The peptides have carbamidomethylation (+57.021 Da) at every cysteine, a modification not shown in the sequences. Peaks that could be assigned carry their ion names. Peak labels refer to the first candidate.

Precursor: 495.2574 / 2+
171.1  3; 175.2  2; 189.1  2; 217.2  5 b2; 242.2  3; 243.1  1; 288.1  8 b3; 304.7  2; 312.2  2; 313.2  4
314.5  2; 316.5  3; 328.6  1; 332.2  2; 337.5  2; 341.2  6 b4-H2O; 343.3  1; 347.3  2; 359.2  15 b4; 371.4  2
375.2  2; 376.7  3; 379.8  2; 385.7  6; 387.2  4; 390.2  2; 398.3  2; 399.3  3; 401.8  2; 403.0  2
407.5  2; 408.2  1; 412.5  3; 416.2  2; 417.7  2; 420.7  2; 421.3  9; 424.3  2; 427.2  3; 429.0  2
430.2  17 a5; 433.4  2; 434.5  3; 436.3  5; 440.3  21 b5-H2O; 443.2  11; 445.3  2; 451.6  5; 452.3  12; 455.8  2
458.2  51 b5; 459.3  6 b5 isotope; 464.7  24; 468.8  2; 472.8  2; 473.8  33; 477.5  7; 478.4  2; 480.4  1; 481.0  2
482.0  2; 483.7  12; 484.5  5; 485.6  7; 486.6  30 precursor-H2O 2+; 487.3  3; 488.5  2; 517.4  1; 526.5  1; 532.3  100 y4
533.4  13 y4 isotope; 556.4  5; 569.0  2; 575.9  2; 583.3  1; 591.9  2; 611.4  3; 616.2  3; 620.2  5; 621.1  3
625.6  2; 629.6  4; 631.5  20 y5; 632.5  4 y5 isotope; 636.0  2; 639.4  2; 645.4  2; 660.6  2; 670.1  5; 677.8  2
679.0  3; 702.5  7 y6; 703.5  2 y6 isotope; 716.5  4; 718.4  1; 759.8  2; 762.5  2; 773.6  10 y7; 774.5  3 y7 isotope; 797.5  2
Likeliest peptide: TDAAVPLM[Oxidation]R - very likely, 95%
Modified residues: oxidation on M8; Calculated monoisotopic mass: 988.5012 Da; Precursor error: -0.9 ppm; Intensity explained: 52%; Cleavages seen: 4 of 8; From protein: Uncharacterized protein (Tb06.26G9.1150, Q586Y7); Protein's organism: Trypanosoma brucei; Precursor neutral mass: 988.500 Da

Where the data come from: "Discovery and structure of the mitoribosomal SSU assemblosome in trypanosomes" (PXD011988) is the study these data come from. This one is from Trypanosoma brucei brucei TREU927. Sample details: strain: TREU927; material: affinity-purified mitoribosomal small subunit assembly intermediate. The proteins were cleaved with trypsin. Acquisition instrument: LTQ Orbitrap Elite. Fragment masses are of low resolution, good to about 0.5 m/z.